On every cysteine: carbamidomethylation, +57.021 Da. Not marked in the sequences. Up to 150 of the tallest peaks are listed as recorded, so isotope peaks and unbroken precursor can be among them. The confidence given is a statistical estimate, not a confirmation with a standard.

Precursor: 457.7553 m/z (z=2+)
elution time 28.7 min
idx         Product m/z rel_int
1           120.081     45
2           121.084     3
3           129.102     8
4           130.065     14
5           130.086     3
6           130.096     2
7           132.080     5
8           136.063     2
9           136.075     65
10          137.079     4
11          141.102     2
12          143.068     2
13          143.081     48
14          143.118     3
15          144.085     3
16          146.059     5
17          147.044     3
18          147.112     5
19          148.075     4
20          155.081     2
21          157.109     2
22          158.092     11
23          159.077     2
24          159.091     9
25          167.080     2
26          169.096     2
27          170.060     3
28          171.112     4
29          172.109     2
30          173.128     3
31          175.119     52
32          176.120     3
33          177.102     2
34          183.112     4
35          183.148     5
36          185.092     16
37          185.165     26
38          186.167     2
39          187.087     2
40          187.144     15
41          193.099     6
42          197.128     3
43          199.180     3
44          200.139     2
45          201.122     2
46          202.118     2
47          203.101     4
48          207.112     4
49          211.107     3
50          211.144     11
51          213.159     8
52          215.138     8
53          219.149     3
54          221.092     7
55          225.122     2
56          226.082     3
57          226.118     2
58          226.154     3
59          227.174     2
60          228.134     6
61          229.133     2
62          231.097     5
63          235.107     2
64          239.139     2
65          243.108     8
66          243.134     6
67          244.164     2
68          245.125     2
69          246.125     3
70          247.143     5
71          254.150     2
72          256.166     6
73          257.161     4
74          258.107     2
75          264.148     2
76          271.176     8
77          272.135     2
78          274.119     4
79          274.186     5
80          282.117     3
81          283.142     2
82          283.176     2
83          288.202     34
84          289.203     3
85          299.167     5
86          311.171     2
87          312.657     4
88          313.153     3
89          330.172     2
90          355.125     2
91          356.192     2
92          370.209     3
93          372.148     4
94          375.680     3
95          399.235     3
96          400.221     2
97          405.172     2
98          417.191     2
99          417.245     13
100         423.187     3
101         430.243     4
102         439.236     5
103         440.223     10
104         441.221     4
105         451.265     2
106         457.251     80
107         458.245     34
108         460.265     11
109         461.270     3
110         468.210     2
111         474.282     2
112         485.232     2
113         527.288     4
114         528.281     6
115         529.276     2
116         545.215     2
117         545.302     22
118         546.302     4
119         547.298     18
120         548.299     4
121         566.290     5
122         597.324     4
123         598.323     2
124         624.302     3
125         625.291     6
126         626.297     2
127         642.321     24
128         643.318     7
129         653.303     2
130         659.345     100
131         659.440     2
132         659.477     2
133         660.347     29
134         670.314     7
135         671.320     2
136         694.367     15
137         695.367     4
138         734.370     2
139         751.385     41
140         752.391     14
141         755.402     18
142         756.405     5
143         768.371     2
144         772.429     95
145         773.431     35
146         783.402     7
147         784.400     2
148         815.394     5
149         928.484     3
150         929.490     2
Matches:
1. (+43.01)-VLNQELR	fairly high
Mods: carbamylation on the N-terminus; Molecular formula: C38H67N13O13; Calculated mass: 913.4981 Da; Precursor mass error: -2.3 ppm; Cleavages seen: 6 of 6; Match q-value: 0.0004; From protein: Apolipoprotein D (APOD, P05090); Measured neutral mass: 913.496 Da; Order not shown by the fragments: none
Marked peaks: y5 = 659.345; y6 = 772.429; y1 = 175.119; b1 = 143.081; y6 iso1 = 773.431; y2 = 288.202; y5 iso1 = 660.347; y5-NH3 = 642.321; y4 = 545.302; y6-NH3 = 755.402; y3 = 417.245; y1-NH3 = 158.092; int. EL-CO = 215.138; y2-NH3 = 271.176; int. NQ = 243.108; y5-NH3 iso1 = 643.318; y4-NH3 = 528.281; int. EL = 243.134; int. LN = 228.134; b2 = 256.166; y6-NH3 iso1 = 756.405; int. NQE = 372.148; y4 iso1 = 546.302; y4-H2O = 527.288; y1 iso1 = 176.120; y2 iso1 = 289.203; b3 = 370.209; b1 iso1 = 144.085; y3-H2O = 399.235; int. LNQE = 485.232; y1-H2O = 157.109; int. QE = 258.107; int. LN-CO = 200.139; y3-NH3 = 400.221; y4-H2O++ = 264.148; int. LNQ = 356.192; int. EL-H2O = 225.122

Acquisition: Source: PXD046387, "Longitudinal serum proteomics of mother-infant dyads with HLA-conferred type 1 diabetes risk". The biological material was derived from Homo sapiens. Sample details: material: cord blood serum; clinical group: HLA-conferred type 1 diabetes risk; time: birth. The sample was digested using trypsin. The spectra come from Q Exactive HF, and fragmentation was by HCD.